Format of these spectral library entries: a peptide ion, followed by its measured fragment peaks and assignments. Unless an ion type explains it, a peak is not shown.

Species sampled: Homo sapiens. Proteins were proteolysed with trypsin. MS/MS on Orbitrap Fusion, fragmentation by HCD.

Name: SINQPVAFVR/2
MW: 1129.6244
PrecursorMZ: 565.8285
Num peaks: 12
120.082 267 F immonium
173.130 658 a2
175.121 323 y1
201.125 309 b2
274.190 79 y2
315.170 118 b3
344.714 86 y6^2
492.296 110 y4
591.368 88 y5
688.422 999 y6
816.478 118 y7
930.526 269 y8
Match confidence: confident

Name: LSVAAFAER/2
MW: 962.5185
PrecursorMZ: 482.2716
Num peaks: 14
120.082 299 F immonium
143.119 27 internal VA-CO
171.115 18 internal VA
173.130 999 a2
175.121 195 y1
201.126 354 b2
282.185 26 b3-H2O
300.195 35 b3
348.158 20 internal FAE
371.236 18 b4
647.324 68 y6-NH3
664.348 474 y6
746.387 30 y7-NH3
763.418 726 y7
Match confidence: probable